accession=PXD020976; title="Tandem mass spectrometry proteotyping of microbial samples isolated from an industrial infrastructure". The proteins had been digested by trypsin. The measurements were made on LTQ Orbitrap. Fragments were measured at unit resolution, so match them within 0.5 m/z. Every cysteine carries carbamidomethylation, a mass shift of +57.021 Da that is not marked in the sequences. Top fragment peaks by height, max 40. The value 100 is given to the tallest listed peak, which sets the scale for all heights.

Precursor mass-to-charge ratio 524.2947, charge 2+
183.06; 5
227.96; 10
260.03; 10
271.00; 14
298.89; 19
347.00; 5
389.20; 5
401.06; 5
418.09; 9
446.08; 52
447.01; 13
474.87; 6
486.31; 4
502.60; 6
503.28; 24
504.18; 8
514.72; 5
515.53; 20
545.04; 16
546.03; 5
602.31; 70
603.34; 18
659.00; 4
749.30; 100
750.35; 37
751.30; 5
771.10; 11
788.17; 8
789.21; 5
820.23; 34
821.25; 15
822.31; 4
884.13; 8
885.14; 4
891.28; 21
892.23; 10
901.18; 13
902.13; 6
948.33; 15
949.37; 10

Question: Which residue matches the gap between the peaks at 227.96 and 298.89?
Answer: Observed difference: 70.93. Matching residue: alanine (A). Residue mass: 71.04.

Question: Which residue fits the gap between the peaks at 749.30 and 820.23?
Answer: The step is 70.93; alanine (A) has residue mass 71.04 and matches it.

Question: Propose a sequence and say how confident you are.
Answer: VGAAFVNELK
Confidence: 99%

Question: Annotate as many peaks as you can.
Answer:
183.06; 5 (none)
227.96; 10 (b3)
260.03; 10 (y2)
271.00; 14 (a4)
298.89; 19 (b4)
347.00; 5 (none)
389.20; 5 (y3)
401.06; 5 (none)
418.09; 9 (a5)
446.08; 52 (b5)
447.01; 13 (b5 iso1)
474.87; 6 (y9 2+)
486.31; 4 (none)
502.60; 6 (none)
503.28; 24 (y4)
504.18; 8 (y4 iso1)
514.72; 5 (none)
515.53; 20 (none)
545.04; 16 (b6)
546.03; 5 (b6 iso1)
602.31; 70 (y5)
603.34; 18 (y5 iso1)
659.00; 4 (b7)
749.30; 100 (y6)
750.35; 37 (y6 iso1)
751.30; 5 (none)
771.10; 11 (b8-NH3)
788.17; 8 (b8)
789.21; 5 (b8 iso1)
820.23; 34 (y7)
821.25; 15 (y7 iso1)
822.31; 4 (none)
884.13; 8 (b9-NH3)
885.14; 4 (b9-NH3 iso1)
891.28; 21 (y8)
892.23; 10 (y8 iso1)
901.18; 13 (b9)
902.13; 6 (b9 iso1)
948.33; 15 (y9)
949.37; 10 (y9 iso1)

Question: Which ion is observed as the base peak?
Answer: Assignment for m/z 749.30: y6, i.e. the last 6 residues (FVNELK), charge 1+.

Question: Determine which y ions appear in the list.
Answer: y2, y3, y4, y5, y6, y7, y8 and y9.

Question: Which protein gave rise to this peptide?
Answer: ornithine aminotransferase (rocD2, A0ABN9I770, Ralstonia pickettii), residues 317 to 326 (not unique: other genes encoding it, 1).

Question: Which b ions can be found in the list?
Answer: b3, b4, b5, b6, b7, b8 and b9.